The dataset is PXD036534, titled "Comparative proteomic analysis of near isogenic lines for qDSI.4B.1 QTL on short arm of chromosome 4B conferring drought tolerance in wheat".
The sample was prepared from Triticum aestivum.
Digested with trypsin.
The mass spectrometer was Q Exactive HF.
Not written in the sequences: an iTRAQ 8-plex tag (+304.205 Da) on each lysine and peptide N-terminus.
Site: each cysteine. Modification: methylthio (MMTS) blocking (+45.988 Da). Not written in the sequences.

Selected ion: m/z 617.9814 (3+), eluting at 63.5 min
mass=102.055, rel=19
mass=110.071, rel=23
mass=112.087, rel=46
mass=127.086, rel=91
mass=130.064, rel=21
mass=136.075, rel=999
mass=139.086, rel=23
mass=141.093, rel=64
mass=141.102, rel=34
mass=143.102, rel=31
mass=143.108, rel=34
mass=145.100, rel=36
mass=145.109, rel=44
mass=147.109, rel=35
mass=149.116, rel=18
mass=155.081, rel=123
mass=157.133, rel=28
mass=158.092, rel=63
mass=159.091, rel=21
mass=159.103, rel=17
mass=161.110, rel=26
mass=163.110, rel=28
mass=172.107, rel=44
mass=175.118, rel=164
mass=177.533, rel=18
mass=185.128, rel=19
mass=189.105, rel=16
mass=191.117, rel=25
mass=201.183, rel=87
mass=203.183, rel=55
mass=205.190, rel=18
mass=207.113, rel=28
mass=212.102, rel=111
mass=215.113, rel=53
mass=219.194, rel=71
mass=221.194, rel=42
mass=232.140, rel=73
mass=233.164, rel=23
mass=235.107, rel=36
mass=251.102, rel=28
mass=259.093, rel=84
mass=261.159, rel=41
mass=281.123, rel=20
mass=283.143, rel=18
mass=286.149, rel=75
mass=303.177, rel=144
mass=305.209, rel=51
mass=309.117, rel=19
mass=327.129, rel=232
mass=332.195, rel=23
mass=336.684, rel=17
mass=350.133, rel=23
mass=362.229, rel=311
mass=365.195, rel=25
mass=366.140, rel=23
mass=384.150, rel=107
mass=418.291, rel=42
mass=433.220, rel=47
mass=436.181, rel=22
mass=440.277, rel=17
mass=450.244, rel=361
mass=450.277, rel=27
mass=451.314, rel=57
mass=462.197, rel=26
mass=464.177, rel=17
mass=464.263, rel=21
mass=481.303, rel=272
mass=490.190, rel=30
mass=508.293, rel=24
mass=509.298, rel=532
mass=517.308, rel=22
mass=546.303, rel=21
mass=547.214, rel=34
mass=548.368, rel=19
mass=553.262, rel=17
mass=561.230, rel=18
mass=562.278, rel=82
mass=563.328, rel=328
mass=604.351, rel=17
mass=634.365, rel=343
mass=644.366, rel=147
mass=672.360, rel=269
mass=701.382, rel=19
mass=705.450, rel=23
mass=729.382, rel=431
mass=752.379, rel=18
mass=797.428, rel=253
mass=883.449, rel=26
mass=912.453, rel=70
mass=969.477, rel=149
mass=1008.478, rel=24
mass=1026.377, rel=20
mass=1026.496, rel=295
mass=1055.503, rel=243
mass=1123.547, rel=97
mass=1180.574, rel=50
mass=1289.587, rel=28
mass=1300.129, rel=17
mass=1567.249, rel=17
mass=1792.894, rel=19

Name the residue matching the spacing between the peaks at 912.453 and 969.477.
Gap 57.024: glycine (G), residue mass 57.021.

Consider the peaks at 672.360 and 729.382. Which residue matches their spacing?
Taking the difference yields 57.022, in agreement with glycine (G), residue mass 57.021.

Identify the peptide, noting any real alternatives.
GFYGPGGDYALFAGR 99%

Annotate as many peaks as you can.
175.118 y1, 232.140 y2, 303.177 y3, 450.244 y4, 563.328 y5, 634.365 y6, 797.428 y7, 912.453 y8, 969.477 y9, 1026.496 y10, 1123.547 y11, 562.278 y11(2+), 1180.574 y12, 362.229 b1, 509.298 b2, 672.360 b3, 729.382 b4, 883.449 b6, 1055.503 b8, 158.092 y1-NH3, 215.113 y2-NH3, 286.149 y3-NH3, 433.220 y4-NH3, 546.303 y5-NH3, 1008.478 y10-H2O, 481.303 a2, 644.366 a3, 127.086 internal-GP-CO, 155.081 internal-GP, 157.133 internal-AL-CO, 185.128 internal-AL, 207.113 internal-YA-CO, 212.102 internal-GPG, 233.164 internal-LF-CO, 235.107 internal-YA, 261.159 internal-LF, 327.129 internal-PGGD, 332.195 internal-ALF, 350.133 internal-DYA, 490.190 internal-PGGDY, 561.230 internal-PGGDYA, 112.087 R-NH3 immonium, 136.075 Y immonium, 305.209 cleaved tag

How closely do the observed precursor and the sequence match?
The calculated m/z comes out at 617.9826, for an error of -1.9 ppm.

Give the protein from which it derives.
Cytochrome b5 heme-binding domain-containing protein (CFC21_084962, A0A9R1MW61), residues 38 to 52.

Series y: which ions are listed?
y1, y2, y3, y4, y5, y6, y7, y8, y9, y10, y11 and y12.